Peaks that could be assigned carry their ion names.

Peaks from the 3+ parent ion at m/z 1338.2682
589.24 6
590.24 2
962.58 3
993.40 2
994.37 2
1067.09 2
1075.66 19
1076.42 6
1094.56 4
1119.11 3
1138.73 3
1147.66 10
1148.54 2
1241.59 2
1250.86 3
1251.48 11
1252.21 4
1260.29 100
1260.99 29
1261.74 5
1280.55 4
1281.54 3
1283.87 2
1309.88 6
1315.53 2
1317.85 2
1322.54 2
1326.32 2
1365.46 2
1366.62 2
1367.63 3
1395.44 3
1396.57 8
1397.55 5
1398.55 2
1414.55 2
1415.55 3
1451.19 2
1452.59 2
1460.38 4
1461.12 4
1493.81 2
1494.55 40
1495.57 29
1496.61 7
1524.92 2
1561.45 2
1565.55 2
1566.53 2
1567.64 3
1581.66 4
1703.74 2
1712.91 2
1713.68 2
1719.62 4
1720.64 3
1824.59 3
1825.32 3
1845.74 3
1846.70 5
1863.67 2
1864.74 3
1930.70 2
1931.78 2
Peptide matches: no reliable match
Measured neutral mass: 4011.783 Da

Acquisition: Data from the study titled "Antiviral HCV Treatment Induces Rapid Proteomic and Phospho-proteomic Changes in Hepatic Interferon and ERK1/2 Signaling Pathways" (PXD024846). Sampled organism(s): Homo sapiens. Sample conditions: material: liver biopsy; clinical group: chronic hepatitis C virus infection; treatment: before and after direct-acting antiviral therapy mixed in TMT plex. Run on Orbitrap Fusion. Low-resolution MS/MS; allow 0.5 m/z on fragment masses.